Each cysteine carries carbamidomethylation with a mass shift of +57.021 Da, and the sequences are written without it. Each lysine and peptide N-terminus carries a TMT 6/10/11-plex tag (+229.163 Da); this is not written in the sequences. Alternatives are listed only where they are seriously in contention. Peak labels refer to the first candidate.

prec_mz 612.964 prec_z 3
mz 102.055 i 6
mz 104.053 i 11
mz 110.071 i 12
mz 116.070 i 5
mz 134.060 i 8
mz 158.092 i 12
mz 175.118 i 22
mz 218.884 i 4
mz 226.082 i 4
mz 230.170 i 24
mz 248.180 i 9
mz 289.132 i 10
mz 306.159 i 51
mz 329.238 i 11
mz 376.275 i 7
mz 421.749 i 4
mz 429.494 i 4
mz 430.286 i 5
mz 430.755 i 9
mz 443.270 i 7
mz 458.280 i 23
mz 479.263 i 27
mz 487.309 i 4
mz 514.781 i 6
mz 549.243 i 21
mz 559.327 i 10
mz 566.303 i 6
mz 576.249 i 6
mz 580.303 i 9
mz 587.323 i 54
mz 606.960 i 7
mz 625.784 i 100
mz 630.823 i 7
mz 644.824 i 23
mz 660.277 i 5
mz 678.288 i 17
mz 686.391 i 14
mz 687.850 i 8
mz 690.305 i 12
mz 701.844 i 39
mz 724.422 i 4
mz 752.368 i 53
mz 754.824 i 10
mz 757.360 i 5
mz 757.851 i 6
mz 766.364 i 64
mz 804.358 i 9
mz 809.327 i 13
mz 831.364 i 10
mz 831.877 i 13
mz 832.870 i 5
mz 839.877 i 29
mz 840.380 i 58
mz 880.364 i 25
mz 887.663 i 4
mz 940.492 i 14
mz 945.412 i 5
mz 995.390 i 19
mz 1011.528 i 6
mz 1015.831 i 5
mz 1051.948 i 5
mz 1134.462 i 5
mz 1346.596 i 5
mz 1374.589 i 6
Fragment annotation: 625.784: y10++, 766.364: b11++, 587.323: b3+, 306.159: y2+, 701.844: b10++, 479.263: b6++, 880.364: y7+, 230.170: tag ion, 458.280: b2+, 644.824: b9++, 175.118: y1+, 549.243: y4+, 995.390: y8+, 678.288: y5+, 686.391: b4+, 940.492: b6-NH3+, 809.327: y6+, 158.092: y1-NH3+, 690.305: y11++, 104.053: immonium M, 329.238: b1+, 754.824: y12++, 289.132: y2-NH3+, 559.327: a3+, 580.303: b8++, 606.960: prec-H2O+++, 102.055: immonium E, 1011.528: b7-NH3+, 757.851: b11-NH3++, 514.781: b7++, 576.249: y9++, 1134.462: y9-NH3+, 660.277: y5-H2O+, 430.286: a2+, 757.360: b11-H2O++, 421.749: b5++
Proposed sequence: VEEVRDAMENEMR
Confidence in the match: 0.99
PTMs: only the fixed ones; Formula: C71[13C]4H126N21[15N]O27S2; Theoretical neutral mass: 1835.8709 Da; Intensity explained: 69%; Cleavages seen: 12 of 12; Order taken from the database: none

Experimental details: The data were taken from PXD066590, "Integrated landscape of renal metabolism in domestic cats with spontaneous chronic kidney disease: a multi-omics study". Taxon: Felis catus. Recorded for this sample: material: kidney medulla. The protease here was trypsin. MS instrument: Orbitrap Fusion Lumos.